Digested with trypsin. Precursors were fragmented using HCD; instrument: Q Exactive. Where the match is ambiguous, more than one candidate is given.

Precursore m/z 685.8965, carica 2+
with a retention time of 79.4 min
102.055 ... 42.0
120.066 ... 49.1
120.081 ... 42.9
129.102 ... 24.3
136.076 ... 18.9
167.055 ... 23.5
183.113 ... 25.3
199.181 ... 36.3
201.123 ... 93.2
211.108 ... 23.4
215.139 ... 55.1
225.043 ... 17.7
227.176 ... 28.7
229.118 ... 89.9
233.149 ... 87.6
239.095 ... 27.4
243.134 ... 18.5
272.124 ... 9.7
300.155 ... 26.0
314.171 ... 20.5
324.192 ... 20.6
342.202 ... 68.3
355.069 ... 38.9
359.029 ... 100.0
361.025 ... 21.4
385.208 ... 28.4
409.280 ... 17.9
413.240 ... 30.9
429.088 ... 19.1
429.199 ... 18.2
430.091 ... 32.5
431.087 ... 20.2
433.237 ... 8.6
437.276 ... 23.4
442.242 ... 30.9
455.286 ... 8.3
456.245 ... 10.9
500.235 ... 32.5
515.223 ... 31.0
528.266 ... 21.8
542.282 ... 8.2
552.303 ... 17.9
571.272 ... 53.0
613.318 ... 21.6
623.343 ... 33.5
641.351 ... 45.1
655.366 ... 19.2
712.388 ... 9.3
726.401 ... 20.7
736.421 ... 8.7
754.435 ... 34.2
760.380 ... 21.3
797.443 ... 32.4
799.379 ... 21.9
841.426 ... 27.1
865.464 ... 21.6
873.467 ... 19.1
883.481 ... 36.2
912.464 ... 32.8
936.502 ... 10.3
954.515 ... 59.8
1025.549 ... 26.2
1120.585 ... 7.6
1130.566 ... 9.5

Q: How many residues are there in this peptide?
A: It contains 13 residues.

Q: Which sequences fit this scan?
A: EVLIDAIEAALIT [very high]

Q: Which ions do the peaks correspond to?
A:
a1	102.06
y1	120.07
int(LI-28)	199.18
a2	201.12
b2-18	211.11
y2-18	215.14
int(LI)	227.18
b2	229.12
y2	233.15
int(IE)	243.13
int(EAA)	272.12
int(IDA)	300.16
int(AIE)	314.17
b3-18	324.19
b3	342.20
int(AIEA)	385.21
int(LIDA)	413.24
int(DAIE)	429.20
b4-18	437.28
b4	455.29
b5-18	552.30
b6-18	623.34
b6	641.35
b7-18	736.42
b7	754.44
b8-18	865.46
b8	883.48
b9-18	936.50
b9	954.52
b10	1025.55

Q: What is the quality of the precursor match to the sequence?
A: Compared with the calculated m/z (685.8925), the error amounts to +5.8 ppm.